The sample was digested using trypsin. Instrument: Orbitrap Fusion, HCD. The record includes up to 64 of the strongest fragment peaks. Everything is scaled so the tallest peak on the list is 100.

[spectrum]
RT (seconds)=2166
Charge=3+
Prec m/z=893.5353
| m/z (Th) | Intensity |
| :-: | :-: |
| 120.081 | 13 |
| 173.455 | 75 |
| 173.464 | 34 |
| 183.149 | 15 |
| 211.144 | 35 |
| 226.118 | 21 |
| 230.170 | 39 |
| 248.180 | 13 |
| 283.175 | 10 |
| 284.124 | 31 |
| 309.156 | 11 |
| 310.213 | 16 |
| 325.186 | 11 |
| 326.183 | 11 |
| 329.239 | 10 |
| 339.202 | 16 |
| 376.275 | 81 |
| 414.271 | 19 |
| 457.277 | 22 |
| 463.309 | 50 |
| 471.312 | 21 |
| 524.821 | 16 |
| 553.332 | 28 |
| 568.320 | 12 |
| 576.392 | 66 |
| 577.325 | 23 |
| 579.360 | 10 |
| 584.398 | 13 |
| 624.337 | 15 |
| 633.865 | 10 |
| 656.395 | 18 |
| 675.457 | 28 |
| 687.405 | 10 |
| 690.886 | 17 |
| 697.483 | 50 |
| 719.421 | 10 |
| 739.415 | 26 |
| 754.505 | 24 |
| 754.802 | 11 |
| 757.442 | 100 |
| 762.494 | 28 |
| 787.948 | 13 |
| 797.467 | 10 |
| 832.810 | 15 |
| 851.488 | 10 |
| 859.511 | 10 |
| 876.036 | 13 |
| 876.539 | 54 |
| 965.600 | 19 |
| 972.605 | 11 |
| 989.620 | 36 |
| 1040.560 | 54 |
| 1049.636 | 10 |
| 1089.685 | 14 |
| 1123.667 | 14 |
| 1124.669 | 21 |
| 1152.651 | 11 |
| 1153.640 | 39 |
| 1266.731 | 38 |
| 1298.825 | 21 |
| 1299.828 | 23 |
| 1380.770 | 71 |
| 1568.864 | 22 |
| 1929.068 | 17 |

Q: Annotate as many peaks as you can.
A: int(PL-CO) (183.149), int(PL) (211.144), intact tag (230.170), int(PGE) (284.124), int(PLV) (310.213), int(LNP) (325.186), y1 (376.275), y2 (463.309), b3 (471.312), y3 (576.392), int(PGELLN) (624.337), b5 (656.395), y4 (675.457), b6 (757.442), y5 (762.494), y6-NH3 (859.511), y14-NH3 2+ (876.036), y6 (876.539), y7 (989.620), b9 (1040.560), b10 (1153.640), b11 (1266.731), y10 (1298.825), y10 iso1 (1299.828), b12 (1380.770)

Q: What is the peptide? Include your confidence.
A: [+229.1629]-LGAGQTPGELLNPLVLNSVLSK[+229.1629]
Reliability: confident
Lower-ranked matches: none

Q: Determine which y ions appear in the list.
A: y1, y2, y3, y4, y5, y6, y7 and y10.

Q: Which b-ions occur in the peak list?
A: b3, b5, b6, b9, b10, b11 and b12.

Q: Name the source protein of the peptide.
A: Gamma-tubulin complex component 6 (TUBGCP6, Q96RT7), residues 1543 to 1564.